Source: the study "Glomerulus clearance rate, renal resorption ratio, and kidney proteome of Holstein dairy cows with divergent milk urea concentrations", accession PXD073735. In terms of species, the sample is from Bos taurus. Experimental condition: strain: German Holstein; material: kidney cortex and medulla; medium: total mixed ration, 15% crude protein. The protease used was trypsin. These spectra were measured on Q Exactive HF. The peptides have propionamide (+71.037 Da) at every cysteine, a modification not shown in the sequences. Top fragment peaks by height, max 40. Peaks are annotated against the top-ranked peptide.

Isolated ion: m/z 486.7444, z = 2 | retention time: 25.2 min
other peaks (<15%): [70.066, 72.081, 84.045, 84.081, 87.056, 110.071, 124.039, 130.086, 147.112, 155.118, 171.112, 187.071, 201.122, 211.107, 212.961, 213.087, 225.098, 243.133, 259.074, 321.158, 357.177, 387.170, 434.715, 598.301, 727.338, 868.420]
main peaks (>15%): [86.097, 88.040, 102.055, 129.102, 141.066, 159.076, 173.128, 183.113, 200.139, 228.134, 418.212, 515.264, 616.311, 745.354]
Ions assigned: 147.112 [y1]; 321.158 [y2]; 418.212 [y3]; 515.264 [y4]; 616.311 [y5]; 745.354 [y6]; 228.134 [b2]; 357.177 [b3]; 129.102 [y1-H2O]; 130.086 [y1-NH3]; 598.301 [y5-H2O]; 727.338 [y6-H2O]; 211.107 [b2-NH3]; 87.056 [a1]; 200.139 [a2]; 243.133 [int. LE]; 70.066 [imm. P]; 84.045 [imm. E-H2O]; 84.081 [imm. K-NH3]; 86.097 [imm. L/I]; 102.055 [imm. E]
Putative IDs:
* NLETPPCK [99%]
Mods: only the fixed ones
Molecular formula: C41H69N11O14S
Theoretical neutral mass: 971.4746 Da
Backbone bonds with an ion: 6 of 7
Organism: Bos taurus
Order not shown by the fragments: N1-L2